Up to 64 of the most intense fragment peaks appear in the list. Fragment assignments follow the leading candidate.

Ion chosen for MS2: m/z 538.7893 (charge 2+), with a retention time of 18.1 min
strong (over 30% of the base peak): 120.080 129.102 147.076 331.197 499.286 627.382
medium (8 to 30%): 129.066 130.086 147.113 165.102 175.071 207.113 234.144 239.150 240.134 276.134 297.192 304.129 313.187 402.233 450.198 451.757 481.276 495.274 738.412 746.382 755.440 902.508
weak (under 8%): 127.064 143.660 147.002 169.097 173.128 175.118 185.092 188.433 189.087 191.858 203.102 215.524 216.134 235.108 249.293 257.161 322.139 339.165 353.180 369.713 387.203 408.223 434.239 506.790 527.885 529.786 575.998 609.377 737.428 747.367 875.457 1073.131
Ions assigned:
120.080 → immonium F
499.286 → y5
331.197 → y3
129.102 → y1-H2O
627.382 → y6
147.076 → a2
304.129 → b3-H2O
276.134 → int(FQ)
147.113 → y1
175.071 → b2
902.508 → y8
755.440 → y7
130.086 → y1-NH3
451.757 → y8 2+
738.412 → y7-NH3
234.144 → y2
495.274 → y9 2+
746.382 → b7
402.233 → y4
313.187 → y3-H2O
297.192 → int(KPA)
207.113 → int(SF-CO)
450.198 → b4
481.276 → y5-H2O
322.139 → b3
216.134 → y2-H2O
737.428 → y7-H2O
185.092 → int(PS)
369.713 → y7-NH3 2+
257.161 → int(QK)
529.786 → prec-H2O 2+
169.097 → int(PA)
235.108 → int(SF)
353.180 → int(PAPS)
Proposed peptides:
#1 SSFQKPAPSK - 99%
Matched intensity: 83%
Protein: Remorin C-terminal domain-containing protein (AXG93_4332s1040, A0A176W2E2)
Location: 424-433
Cleavage: one end was not made by the enzyme
Residues whose order the peaks leave open: none

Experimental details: Sample from Marchantia polymorpha. Digest: trypsin. The instrument in this experiment was Orbitrap Exploris 480; ions were fragmented by HCD.